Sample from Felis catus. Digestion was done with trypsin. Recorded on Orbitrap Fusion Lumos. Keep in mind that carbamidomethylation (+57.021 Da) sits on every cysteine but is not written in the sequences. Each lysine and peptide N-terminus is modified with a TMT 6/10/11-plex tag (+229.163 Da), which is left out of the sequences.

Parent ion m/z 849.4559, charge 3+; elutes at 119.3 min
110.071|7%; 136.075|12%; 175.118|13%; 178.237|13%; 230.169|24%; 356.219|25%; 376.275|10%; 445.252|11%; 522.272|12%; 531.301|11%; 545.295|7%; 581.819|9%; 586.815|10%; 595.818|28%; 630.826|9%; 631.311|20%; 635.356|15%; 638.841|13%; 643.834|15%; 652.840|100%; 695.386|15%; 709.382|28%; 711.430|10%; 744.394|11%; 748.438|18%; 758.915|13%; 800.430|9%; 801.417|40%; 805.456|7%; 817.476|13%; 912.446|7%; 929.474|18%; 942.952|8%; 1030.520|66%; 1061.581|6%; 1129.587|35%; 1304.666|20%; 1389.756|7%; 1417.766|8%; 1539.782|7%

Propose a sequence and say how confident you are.
IRPDGSSFTNIVTQGIGENGVR, 99%

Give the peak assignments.
mz,ion
175.12,y1+
230.17,intact tag
356.22,b4++
445.25,y4+
545.30,b8++
586.82,b9-H2O++
595.82,b9++
631.31,y6+
643.83,b10-H2O++
652.84,b10++
709.38,b11++
711.43,b4+
744.39,y7+
758.92,b12++
800.43,b13-H2O++
801.42,y8+
912.45,y9-NH3+
929.47,y9+
1030.52,y10+
1129.59,y11+
1304.67,b10+
1389.76,a11+
1417.77,b11+

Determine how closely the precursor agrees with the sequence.
We calculate m/z 849.4557, so the error is +0.3 ppm.

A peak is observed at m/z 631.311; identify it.
Ion y6+ is the peak at m/z 631.311: the last 6 residues (GENGVR), charge 1+.

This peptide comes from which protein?
EGF-like domain-containing protein (LRP2, A0ABI8A380), residues 2128 to 2149.